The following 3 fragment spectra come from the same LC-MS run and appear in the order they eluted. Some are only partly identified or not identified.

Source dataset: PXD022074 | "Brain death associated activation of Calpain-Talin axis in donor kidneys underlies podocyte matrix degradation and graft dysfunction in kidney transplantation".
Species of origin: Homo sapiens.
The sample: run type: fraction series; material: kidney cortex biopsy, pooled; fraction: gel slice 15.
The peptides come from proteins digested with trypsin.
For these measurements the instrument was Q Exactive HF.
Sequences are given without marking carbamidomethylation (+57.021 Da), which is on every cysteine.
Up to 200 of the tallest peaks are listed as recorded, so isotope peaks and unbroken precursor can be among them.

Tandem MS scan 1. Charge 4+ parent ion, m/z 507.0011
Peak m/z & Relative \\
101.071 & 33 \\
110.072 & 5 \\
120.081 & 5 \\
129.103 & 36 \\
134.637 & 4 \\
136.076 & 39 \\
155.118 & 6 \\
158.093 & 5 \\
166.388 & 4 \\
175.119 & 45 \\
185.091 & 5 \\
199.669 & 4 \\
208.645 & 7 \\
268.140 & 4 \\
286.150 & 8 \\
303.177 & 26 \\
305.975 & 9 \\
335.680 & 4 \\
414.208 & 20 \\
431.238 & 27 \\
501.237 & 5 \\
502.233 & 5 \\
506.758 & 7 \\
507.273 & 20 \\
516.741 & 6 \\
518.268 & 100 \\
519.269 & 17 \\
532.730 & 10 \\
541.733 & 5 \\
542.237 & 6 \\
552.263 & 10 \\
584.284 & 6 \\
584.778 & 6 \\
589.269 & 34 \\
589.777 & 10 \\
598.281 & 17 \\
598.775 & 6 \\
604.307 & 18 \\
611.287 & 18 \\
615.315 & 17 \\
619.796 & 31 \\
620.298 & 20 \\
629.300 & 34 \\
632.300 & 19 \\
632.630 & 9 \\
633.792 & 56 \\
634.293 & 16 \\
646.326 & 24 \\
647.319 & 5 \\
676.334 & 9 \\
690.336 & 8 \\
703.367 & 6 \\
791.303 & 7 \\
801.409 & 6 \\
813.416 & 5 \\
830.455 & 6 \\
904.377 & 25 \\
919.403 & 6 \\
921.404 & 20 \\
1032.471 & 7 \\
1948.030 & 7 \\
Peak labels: none
Leading candidate: unassigned

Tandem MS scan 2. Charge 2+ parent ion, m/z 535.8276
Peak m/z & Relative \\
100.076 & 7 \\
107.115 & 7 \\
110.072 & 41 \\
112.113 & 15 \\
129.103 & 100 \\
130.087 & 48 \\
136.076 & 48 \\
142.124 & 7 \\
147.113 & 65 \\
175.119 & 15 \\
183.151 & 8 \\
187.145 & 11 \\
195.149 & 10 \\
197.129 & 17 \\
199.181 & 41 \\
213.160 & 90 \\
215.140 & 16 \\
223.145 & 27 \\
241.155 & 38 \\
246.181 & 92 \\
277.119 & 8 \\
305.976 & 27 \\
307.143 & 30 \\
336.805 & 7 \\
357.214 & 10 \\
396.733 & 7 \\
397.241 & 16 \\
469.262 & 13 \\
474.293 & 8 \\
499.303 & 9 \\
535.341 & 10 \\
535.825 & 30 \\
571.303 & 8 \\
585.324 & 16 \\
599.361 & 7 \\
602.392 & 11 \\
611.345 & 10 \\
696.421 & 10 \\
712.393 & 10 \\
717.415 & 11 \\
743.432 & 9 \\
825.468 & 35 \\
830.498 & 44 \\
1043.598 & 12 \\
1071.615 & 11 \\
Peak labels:
- y(1) +K, 147.11
- y(2) +V, 246.18
- y(4) +LD, 474.29
- y(5) +K, 602.39
- y(6) +D, 717.42
- y(7) +L, 830.50
- b(2) +(+26)-LT, 241.16
- b(4) +LD, 469.26
- b(7) +KLD, 825.47
- y(1)-H2O, 129.10
- y(1)-NH3, 130.09
- b(2)-H2O, 223.15
- a(1), 112.11
- a(2), 213.16
- prec^2, 535.83
- internal TL-CO, 187.15
- internal TL-H2O, 197.13
- internal TL, 215.14
- internal LDK, 357.21
Leading candidate: (+26)-LTLDKLDVK, 85%

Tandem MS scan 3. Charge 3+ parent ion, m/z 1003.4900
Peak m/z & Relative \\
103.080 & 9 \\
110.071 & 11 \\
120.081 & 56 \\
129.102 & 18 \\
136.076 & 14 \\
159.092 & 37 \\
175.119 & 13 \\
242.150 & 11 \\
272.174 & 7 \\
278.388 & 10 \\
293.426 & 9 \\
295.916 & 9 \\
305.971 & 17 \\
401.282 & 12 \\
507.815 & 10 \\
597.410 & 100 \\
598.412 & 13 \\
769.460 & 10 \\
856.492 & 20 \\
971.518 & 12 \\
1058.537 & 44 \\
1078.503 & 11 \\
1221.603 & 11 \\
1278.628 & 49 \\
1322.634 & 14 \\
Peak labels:
- y(1) +R, 175.12
- y(3) +LL, 401.28
- y(5) +PV, 597.41
- y(7) +GD, 769.46
- y(8) +S, 856.49
- y(9) +D, 971.52
- y(10) +S, 1058.54
- y(11) +Y, 1221.60
- y(12) +G, 1278.63
- b(11), 1322.63
- a(2), 272.17
- imm H, 110.07
- imm F, 120.08
- imm Y, 136.08
- imm W, 159.09
- y(5) isotope, 598.41
Leading candidate: LWWPHSEAMIAFLM(ox)GYSDSGDPVLLR as its M+1 isotope, 85%